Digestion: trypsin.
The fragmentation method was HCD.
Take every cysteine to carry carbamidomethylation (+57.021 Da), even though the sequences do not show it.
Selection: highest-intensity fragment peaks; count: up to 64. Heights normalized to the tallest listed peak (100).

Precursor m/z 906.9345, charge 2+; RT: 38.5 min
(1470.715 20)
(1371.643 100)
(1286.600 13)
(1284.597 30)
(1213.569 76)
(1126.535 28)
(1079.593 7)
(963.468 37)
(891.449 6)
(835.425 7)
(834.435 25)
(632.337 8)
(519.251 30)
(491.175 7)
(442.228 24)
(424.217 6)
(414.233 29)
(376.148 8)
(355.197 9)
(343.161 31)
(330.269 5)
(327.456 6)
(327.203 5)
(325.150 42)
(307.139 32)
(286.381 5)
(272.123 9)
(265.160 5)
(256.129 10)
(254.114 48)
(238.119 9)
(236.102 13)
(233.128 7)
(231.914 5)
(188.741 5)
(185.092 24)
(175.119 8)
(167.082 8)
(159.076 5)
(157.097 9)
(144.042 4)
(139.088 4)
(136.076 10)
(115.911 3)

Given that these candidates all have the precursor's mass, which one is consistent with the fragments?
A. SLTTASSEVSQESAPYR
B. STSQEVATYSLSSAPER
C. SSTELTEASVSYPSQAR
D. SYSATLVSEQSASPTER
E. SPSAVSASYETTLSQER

E, namely SPSAVSASYETTLSQER. b and y ions with a match: 2 for A, 1 for B, 1 for C, 1 for D and 14 for E.

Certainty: 99%
Matched peaks: 1371.64 [y12] | 1213.57 [y10] | 254.11 [b3-H2O] | 325.15 [b4-H2O] | 963.47 [y8] | 343.16 [b4] | 1284.60 [y11] | 519.25 [y4] | 414.23 [a5] | 1126.54 [y9] | 834.44 [y7] | 185.09 [b2] | 442.23 [b5] | 1470.72 [y13] | 256.13 [int. PSA] | 136.08 [immonium Y] | 157.10 [a2] | 238.12 [int. PSA-H2O] | 272.12 [b3] | 355.20 [int. PSAV] | 632.34 [y5] | 167.08 [b2-H2O] | 175.12 [y1] | 424.22 [b5-H2O] | 159.08 [int. SA]